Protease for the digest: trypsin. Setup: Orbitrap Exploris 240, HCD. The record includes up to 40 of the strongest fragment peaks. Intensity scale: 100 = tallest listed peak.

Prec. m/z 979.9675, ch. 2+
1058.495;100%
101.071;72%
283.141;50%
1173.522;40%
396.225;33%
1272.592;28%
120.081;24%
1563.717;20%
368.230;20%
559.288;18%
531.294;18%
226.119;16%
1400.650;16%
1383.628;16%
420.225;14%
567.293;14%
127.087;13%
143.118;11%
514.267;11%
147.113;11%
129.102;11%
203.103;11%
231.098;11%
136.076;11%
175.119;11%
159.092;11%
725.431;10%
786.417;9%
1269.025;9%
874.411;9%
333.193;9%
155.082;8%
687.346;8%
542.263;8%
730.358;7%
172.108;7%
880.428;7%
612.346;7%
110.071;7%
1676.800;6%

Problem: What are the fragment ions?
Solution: [(101.071, "imm(Q)"), (120.081, "imm(F)"), (127.087, "a2"), (129.102, "y1-18"), (136.076, "imm(Y)"), (147.113, "y1"), (155.082, "b2"), (159.092, "imm(W)"), (226.119, "internal PQ"), (283.141, "b3"), (333.193, "y2"), (368.230, "a4"), (396.225, "b4"), (420.225, "y3"), (531.294, "a5"), (542.263, "b5-17"), (559.288, "b5"), (567.293, "y4"), (687.346, "b6"), (730.358, "y5"), (786.417, "b7"), (874.411, "y7"), (1058.495, "y9"), (1173.522, "y10"), (1272.592, "y11"), (1383.628, "y12-17"), (1400.650, "y12"), (1563.717, "y13"), (1676.800, "y14")]

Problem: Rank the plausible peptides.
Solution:
1. GPQLYQVDPSGSYFSWK	near certain, 99%

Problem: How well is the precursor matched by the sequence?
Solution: Calc. m/z 979.9678, error -0.3 ppm.

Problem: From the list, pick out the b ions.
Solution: b2, b3, b4, b5, b6 and b7.

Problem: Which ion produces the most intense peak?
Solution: m/z 1058.495 corresponds to y9, i.e. the last 9 residues (PSGSYFSWK), charge 1+.